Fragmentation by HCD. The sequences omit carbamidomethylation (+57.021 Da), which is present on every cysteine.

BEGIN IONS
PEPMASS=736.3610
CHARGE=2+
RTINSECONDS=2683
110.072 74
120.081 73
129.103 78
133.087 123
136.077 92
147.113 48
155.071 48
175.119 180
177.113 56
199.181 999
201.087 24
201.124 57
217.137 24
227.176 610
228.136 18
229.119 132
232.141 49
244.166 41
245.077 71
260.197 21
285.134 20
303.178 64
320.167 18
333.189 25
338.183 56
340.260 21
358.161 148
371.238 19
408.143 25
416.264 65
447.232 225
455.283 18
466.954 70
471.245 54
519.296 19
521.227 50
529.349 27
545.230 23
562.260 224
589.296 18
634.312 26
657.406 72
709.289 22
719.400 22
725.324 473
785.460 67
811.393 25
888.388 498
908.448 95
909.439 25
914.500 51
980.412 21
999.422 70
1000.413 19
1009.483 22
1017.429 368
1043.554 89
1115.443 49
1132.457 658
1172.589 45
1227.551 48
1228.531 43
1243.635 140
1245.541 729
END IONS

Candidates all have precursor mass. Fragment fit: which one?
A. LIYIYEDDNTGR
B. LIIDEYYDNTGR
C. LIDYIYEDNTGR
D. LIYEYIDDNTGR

LIIDEYYDNTGR, labeled B. Matched ions (b and y): 7 for A, 13 for B, 7 for C and 7 for D.

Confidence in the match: 99%
Fragment annotation: 136.077 Imm-Y, 175.119 y1, 199.181 a2, 201.124 internal-ID-CO, 227.176 b2, 229.119 internal-ID, 232.141 y2, 245.077 internal-DE, 333.189 y3, 340.260 b3, 358.161 internal-IDE, 408.143 internal-DEY, 447.232 y4, 455.283 b4, 471.245 internal-IIDE, 521.227 internal-IDEY, 545.230 y5-NH3, 562.260 y5, 725.324 y6, 888.388 y7, 999.422 y8-H2O, 1017.429 y8, 1132.457 y9, 1245.541 y10